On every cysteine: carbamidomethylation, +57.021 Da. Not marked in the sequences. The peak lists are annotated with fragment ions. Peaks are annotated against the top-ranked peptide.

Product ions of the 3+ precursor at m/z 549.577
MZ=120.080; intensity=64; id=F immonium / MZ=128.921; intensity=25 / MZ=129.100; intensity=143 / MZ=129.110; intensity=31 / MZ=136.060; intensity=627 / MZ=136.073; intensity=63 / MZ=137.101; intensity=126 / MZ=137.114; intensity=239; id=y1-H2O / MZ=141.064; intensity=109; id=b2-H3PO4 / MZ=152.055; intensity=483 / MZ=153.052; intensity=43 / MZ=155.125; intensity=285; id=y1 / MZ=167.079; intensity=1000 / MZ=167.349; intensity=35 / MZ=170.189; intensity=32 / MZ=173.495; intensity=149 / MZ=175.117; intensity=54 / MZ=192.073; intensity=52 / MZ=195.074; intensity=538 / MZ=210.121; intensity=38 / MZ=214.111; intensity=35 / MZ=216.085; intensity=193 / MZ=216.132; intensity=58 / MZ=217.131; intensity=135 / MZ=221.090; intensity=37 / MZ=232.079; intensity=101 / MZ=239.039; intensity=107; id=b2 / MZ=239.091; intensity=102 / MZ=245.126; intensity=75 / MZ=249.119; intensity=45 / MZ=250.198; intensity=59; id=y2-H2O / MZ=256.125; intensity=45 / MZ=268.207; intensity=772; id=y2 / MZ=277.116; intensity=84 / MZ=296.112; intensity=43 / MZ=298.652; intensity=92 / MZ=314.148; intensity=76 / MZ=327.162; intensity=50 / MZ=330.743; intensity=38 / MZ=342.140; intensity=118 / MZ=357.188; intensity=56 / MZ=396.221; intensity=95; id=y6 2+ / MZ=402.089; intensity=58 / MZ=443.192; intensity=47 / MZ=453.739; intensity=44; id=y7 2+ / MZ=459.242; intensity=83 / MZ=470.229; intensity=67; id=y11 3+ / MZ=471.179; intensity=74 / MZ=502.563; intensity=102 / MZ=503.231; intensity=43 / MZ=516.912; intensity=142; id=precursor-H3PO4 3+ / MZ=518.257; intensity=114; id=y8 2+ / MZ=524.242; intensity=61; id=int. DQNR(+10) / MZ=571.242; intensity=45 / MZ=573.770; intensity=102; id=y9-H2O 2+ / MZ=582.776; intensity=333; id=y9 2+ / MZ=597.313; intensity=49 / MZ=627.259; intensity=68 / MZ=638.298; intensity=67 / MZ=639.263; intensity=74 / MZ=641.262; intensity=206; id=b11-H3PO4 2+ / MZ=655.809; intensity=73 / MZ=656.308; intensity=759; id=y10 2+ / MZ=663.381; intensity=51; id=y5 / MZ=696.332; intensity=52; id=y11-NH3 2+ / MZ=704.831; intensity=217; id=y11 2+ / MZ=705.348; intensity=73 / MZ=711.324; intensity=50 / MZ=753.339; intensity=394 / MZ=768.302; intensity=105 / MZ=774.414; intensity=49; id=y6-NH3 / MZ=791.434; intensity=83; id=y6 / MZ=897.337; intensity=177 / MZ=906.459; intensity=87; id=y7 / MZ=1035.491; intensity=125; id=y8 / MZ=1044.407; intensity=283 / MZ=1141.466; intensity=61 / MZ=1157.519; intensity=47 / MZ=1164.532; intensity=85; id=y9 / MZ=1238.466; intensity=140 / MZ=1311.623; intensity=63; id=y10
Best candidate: AS(ph)PFEEDQNR(+10)DLK(+8)
Assignment confidence: 0.99
Elemental formula: C53[13C]12H102N13[15N]6O28P; Matched intensity: 39%; Bonds covered: 9 of 12; Protein match: Pumilio homolog 2 (PUM2, Q8TB72)

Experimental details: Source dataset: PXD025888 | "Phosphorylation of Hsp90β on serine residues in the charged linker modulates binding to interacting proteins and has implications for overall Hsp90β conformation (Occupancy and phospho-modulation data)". Organism of origin: Homo sapiens. Analysis was carried out on Orbitrap Fusion.